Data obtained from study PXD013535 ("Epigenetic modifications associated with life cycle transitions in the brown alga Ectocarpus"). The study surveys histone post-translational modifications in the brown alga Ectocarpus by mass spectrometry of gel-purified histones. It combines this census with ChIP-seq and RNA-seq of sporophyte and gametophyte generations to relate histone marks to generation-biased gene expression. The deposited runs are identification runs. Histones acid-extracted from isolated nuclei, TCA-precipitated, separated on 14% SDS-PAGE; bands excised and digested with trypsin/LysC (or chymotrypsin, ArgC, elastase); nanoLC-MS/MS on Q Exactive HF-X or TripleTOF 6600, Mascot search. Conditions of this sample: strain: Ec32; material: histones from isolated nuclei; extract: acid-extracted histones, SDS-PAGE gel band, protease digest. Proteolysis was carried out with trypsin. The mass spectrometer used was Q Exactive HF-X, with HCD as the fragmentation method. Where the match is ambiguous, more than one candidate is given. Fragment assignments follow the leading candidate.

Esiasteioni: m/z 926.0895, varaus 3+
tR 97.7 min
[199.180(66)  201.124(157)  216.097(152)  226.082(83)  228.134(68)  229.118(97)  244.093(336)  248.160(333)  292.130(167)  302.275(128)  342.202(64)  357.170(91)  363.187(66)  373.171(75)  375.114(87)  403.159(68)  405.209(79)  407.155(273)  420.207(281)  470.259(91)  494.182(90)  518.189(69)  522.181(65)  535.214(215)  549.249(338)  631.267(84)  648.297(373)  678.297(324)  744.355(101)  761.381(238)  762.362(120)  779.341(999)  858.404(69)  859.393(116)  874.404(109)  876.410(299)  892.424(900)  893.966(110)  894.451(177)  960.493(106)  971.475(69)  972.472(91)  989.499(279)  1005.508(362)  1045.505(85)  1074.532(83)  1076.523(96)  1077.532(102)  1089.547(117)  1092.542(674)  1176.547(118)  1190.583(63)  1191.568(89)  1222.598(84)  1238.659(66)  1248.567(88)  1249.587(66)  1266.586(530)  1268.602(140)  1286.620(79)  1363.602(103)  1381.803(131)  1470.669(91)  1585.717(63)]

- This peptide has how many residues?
  24 residues.

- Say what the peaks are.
  - y2, 248.160
- y3, 363.187
- y4, 420.207
- y5, 549.249
- y6, 678.297
- y7, 779.341
- y8, 892.424
- y9, 1005.508
- y10, 1092.542
- y11, 1266.586
- y13, 1470.669
- b2, 244.093
- b3, 407.155
- b4, 535.214
- b5, 648.297
- b6, 761.381
- b7, 876.410
- b8, 989.499
- b9, 1076.523
- b12, 1363.602
- y10-H2O, 1074.532
- y11-H2O, 1248.567
- y21-H2O++, 1176.547
- b2-H2O, 226.082
- b4-NH3, 518.189
- b5-NH3, 631.267
- b6-NH3, 744.355
- b7-H2O, 858.404
- b8-H2O, 971.475
- b8-NH3, 972.472
- a2, 216.097
- IS internal, 201.124
- LD internal, 229.118
- YQ internal, 292.130
- LLD internal, 342.202
- SDDG internal, 375.114
- YQL internal, 405.209
- QLLD internal, 470.259
- b9 13C, 1077.532

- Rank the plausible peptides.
  NEYQLLDISDDGFC[Propionamide]SLLTEEGDTK, 90%

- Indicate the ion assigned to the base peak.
  m/z 779.341 is due to y7, that is, the last 7 residues (TEEGDTK), charge 1+.

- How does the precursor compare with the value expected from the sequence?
  The computed m/z is 926.0884; the error is therefore +1.2 ppm.

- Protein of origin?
  Translation initiation factor 5A C-terminal domain-containing protein (Esi_0000_0612, D8LBS0), residues 130 to 153.

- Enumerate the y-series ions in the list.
  y2, y3, y4, y5, y6, y7, y8, y9, y10, y11 and y13.